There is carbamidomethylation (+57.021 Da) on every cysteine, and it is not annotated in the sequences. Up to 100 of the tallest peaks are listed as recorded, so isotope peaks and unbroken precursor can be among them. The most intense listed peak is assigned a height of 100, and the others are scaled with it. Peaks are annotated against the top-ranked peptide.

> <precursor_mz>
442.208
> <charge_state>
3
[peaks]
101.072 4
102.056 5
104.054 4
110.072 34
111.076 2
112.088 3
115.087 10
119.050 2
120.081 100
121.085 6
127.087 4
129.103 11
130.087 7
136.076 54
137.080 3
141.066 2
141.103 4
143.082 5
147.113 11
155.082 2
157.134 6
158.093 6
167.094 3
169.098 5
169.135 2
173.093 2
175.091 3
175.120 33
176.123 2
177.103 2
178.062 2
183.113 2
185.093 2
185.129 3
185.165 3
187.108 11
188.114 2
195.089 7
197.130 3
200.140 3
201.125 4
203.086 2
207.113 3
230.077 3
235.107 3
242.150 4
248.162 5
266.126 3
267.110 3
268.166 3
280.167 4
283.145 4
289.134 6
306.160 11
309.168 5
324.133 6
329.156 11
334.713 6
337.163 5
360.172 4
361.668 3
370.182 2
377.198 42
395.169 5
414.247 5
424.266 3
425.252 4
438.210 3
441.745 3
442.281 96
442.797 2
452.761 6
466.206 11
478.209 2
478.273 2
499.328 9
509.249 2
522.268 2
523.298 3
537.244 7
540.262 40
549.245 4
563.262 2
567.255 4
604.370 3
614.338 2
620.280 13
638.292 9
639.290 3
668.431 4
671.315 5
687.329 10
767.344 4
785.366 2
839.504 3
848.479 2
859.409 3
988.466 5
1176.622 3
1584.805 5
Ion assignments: 175.12 y1+ +R, 306.16 y2+ +M, 377.20 y3+ +A, 540.26 y4+ +Y, 687.33 y5+ +F, 859.41 y7+ +AT, 988.47 y8+ +E, 563.26 y9++ +H, 143.08 b2+ +AA, 337.16 b4+ +GH, 466.21 b5+ +E, 537.24 b6+ +A, 638.29 b7+ +T, 785.37 b8+ +F, 158.09 y1-NH3+, 289.13 y2-NH3+, 360.17 y3-NH3+, 620.28 b7-H2O+, 767.34 b8-H2O+, 115.09 a2+, 309.17 a4+, 438.21 a5+, 509.25 a6+, 155.08 internal-AT-H2O, 167.09 internal-GH-CO, 173.09 internal-AT, 175.09 internal-AM-CO, 195.09 internal-GH, 203.09 internal-AM, 207.11 internal-YA-CO, 235.11 internal-YA, 266.13 internal-AGH, 267.11 internal-HE, 324.13 internal-GHE, 395.17 internal-AGHE, 102.06 imm. E, 104.05 imm. M, 110.07 imm. H, 112.09 imm. R-NH3, 120.08 imm. F, 136.08 imm. Y, 111.08 imm. H iso1, 121.09 imm. F iso1, 137.08 imm. Y iso1, 176.12 y1+ iso1, 639.29 b7+ iso1
Leading candidate: AAGHEATFYAMR
Posterior probability: 99%
Close rivals: none in contention
Modifications: none; Bonds covered: 10 of 11; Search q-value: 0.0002; Protein match: NH(3)-dependent NAD(+) synthetase (nadE1, A0ABY3YY40); Protein positions: 74-85; Organism: Streptomyces rimosus; Observed mass: 1323.602 Da

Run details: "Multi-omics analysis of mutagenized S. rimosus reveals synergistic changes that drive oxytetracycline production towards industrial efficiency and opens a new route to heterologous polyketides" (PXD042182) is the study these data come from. The sample comes from Streptomyces rimosus subsp. rimosus. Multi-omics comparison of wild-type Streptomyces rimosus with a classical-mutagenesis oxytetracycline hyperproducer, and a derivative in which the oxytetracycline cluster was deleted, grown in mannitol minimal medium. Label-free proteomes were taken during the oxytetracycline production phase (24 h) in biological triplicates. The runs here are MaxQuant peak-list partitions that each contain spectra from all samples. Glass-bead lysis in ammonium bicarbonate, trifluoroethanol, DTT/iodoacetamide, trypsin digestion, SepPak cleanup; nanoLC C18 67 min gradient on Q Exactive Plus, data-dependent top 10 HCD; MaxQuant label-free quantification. The sample: material: cells. Digestion protease: trypsin. Note that fragments of known charge are reported as if singly charged.